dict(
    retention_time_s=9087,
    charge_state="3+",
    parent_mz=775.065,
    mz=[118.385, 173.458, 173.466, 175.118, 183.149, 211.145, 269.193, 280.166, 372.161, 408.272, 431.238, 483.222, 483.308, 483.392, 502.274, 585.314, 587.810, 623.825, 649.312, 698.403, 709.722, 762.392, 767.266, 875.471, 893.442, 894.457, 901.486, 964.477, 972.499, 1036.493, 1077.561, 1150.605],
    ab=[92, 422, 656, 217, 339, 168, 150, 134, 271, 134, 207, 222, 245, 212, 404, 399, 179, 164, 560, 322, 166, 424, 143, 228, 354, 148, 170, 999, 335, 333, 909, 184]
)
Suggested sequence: DALLDHDLALPLC[Carboxymethyl]LLM[Oxidation]AQQR
Assignment confidence: 99%
Runners-up: n/a
PTMs: carboxymethylation on C13 and oxidation on M16
Theoretical neutral mass: 2322.1712 Da
Share of listed intensity explained: 66%
Bond coverage: 11 of 19
Organism: Homo sapiens
Neutral mass: 2322.173 Da
Order not fixed by the main ion series: D1-L8
Assignments: y1 (175.118); int. LP-CO (183.149); int. LP (211.145); int. PLC[Carboxymethyl] (372.161); y3 (431.238); y4 (502.274); y5-CH4SO (585.314); b11(2+) (587.810); y10(2+) (623.825); y5 (649.312); y6 (762.392); y7 (875.471); b8 (893.442); b9 (964.477); y8-CH4SO (972.499); y8 (1036.493); b10 (1077.561)

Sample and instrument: The sample under study is from Homo sapiens. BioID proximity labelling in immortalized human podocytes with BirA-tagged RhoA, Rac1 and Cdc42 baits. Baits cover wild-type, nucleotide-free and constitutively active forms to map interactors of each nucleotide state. Peptides were produced with trypsin as the protease. Note that the instrument was Orbitrap Fusion.